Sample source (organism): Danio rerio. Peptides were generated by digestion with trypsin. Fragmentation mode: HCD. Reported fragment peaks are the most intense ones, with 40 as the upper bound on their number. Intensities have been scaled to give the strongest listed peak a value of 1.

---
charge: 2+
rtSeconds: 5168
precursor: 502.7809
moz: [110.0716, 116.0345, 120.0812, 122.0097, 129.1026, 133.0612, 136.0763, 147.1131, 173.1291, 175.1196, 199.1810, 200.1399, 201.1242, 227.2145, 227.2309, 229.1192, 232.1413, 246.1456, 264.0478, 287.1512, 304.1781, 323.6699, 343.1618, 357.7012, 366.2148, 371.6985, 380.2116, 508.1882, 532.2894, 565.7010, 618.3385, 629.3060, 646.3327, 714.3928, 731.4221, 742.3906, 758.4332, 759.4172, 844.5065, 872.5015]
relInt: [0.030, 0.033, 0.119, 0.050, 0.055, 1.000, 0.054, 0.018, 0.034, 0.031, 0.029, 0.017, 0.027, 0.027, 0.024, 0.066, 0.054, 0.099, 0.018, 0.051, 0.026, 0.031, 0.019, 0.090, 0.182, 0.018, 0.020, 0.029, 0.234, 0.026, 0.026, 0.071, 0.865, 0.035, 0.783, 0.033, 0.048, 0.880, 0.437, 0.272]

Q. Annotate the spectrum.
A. 133.06: y1 +N, 246.15: y2 +L, 304.18: b2 +FR, 532.29: b4 +LD, 646.33: b5 +N, 323.67: b5^2+, 759.42: b6 +L, 380.21: b6^2+, 872.50: b7 +L, 116.03: y1-NH3, 229.12: y2-NH3, 287.15: b2-NH3, 629.31: b5-NH3, 742.39: b6-NH3, 371.70: b6-NH3^2+, 618.34: a5, 731.42: a6, 844.51: a7, 343.16: int. LDN, 120.08: immonium F

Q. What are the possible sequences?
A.
1) FRLDNLLN (confidence 99%)

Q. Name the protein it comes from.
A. ELAV-like protein 4 (elavl4, A0A0R4IEW8), residues 289 to 296 (not unique: other genes encoding it, 2).